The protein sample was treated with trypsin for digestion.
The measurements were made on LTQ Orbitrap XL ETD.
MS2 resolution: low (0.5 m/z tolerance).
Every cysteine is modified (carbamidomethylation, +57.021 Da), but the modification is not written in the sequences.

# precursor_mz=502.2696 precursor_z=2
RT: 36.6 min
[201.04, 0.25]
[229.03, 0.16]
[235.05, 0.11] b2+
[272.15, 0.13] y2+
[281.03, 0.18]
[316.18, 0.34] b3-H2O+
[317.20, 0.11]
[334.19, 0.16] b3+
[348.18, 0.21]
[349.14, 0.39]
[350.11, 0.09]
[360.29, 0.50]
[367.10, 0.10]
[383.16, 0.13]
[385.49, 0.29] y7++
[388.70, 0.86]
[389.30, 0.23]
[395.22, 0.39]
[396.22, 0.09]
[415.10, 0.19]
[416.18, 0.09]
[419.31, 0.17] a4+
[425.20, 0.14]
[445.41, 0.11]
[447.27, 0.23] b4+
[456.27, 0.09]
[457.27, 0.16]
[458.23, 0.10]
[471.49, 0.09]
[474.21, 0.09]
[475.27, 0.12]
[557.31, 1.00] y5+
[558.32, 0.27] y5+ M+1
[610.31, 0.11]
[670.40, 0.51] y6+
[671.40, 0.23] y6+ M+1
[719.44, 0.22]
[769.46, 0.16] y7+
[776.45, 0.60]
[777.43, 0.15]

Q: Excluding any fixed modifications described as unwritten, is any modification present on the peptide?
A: No, nothing to report.

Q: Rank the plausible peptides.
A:
#1 FSVLGNNPR | high

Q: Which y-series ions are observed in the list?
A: y2, y5, y6 and y7.

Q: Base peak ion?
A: The ion y5+ gives the peak at m/z 557.31; it corresponds to the last 5 residues (GNNPR), charge 1+.

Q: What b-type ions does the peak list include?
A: b2, b3 and b4.